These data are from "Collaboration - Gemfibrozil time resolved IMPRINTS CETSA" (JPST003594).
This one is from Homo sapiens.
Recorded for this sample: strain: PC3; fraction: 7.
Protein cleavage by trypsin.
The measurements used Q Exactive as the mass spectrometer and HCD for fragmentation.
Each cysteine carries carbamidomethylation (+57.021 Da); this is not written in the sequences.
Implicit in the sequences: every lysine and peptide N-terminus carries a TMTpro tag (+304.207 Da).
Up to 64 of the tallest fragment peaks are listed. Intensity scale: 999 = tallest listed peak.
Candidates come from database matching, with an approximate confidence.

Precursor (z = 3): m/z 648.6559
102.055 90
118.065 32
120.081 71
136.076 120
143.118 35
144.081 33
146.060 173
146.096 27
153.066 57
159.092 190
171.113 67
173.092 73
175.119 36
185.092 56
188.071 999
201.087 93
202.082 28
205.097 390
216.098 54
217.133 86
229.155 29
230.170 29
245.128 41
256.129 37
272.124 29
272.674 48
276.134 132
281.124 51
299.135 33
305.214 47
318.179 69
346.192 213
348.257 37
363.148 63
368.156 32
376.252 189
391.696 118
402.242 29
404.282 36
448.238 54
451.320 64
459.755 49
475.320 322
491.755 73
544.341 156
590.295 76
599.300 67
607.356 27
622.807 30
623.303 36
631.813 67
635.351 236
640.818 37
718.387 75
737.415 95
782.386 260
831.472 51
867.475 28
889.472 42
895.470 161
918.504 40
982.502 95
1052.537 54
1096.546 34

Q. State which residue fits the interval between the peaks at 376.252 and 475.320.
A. The peaks are 99.068 apart, matching valine (V) with residue mass 99.068.

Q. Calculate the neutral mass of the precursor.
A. Evaluating 3 × (m/z − 1.00728) gives 1942.946 Da.

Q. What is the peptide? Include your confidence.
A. AVCM(ox)LSNTTAVAEAW (firm, 99%)

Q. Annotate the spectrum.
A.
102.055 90 immonium E
118.065 32 unassigned
120.081 71 unassigned
136.076 120 unassigned
143.118 35 unassigned
144.081 33 unassigned
146.060 173 unassigned
146.096 27 unassigned
153.066 57 unassigned
159.092 190 immonium W
171.113 67 unassigned
173.092 73 unassigned
175.119 36 unassigned
185.092 56 unassigned
188.071 999 unassigned
201.087 93 unassigned
202.082 28 unassigned
205.097 390 y1
216.098 54 unassigned
217.133 86 unassigned
229.155 29 unassigned
230.170 29 unassigned
245.128 41 unassigned
256.129 37 unassigned
272.124 29 int(AEA)
272.674 48 unassigned
276.134 132 y2
281.124 51 unassigned
299.135 33 unassigned
305.214 47 tag ion
318.179 69 unassigned
346.192 213 unassigned
348.257 37 a1
363.148 63 unassigned
368.156 32 unassigned
376.252 189 b1
391.696 118 unassigned
402.242 29 unassigned
404.282 36 unassigned
448.238 54 unassigned
451.320 64 unassigned
459.755 49 unassigned
475.320 322 b2
491.755 73 unassigned
544.341 156 unassigned
590.295 76 unassigned
599.300 67 unassigned
607.356 27 a3
622.807 30 unassigned
623.303 36 unassigned
631.813 67 unassigned
635.351 236 b3
640.818 37 unassigned
718.387 75 b4-CH4SO
737.415 95 unassigned
782.386 260 b4
831.472 51 b5-CH4SO
867.475 28 a5
889.472 42 unassigned
895.470 161 b5
918.504 40 b6-CH4SO
982.502 95 b6
1052.537 54 unassigned
1096.546 34 b7

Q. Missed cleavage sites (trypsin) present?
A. None.

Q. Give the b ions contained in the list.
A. b1, b2, b3, b4, b5, b6 and b7.